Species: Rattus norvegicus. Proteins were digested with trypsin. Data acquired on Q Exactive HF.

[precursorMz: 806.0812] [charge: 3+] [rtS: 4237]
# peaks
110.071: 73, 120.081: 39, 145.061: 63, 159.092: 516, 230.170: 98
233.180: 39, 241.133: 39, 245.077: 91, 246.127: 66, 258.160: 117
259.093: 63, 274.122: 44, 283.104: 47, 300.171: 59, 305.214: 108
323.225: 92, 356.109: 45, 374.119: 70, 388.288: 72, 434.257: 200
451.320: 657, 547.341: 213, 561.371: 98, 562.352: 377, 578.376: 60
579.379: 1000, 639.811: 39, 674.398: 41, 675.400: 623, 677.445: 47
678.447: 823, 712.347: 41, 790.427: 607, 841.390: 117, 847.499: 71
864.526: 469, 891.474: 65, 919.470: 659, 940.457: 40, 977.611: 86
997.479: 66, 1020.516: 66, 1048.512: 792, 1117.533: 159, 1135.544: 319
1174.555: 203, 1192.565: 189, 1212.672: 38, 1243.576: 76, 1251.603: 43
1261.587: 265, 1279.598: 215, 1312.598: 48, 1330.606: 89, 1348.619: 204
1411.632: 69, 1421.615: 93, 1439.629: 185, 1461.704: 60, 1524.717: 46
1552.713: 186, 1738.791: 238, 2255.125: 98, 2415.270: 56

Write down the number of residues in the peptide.
Residues: 15.

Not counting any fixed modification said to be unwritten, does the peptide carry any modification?
Affirmative: a TMTpro tag on the N-terminus, carbamidomethylation on C10 and a TMTpro tag on K15.

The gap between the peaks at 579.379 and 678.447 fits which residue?
Subtraction gives 99.068, which matches the residue mass of valine (V) (99.068).

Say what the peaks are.
  451.320 y1 +K(tmtpro)
  579.379 y2 +Q
  678.447 y3 +V
  864.526 y4 +W
  977.611 y5 +L
  434.257 b1 +(tmtpro)-E
  547.341 b2 +L
  675.400 b3 +Q
  790.427 b4 +D
  919.470 b5 +E
  1048.512 b6 +E
  1135.544 b7 +S
  1192.565 b8 +G
  1279.598 b9 +S
  1439.629 b10 +C(cam)
  1552.713 b11 +L
  1738.791 b12 +W
  561.371 y2-H2O
  562.352 y2-NH3
  847.499 y4-NH3
  1117.533 b7-H2O
  1174.555 b8-H2O
  1261.587 b9-H2O
  1421.615 b10-H2O
  891.474 a5
  1020.516 a6
  1251.603 a9
  1411.632 a10
  1524.717 a11
  145.061 int. SG
  245.077 int. DE
  246.127 int. C(cam)L-CO
  259.093 int. EE
  274.122 int. C(cam)L
  300.171 int. LW
  356.109 int. DEE-H2O
  374.119 int. DEE
  159.092 Imm-W
  305.214 cleaved tag

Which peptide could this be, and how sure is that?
{"(tmtpro)-ELQDEESGSC(cam)LWVQK(tmtpro)": 0.99}

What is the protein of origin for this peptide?
Dendrin (Ddn, P50617), residues 16 to 30.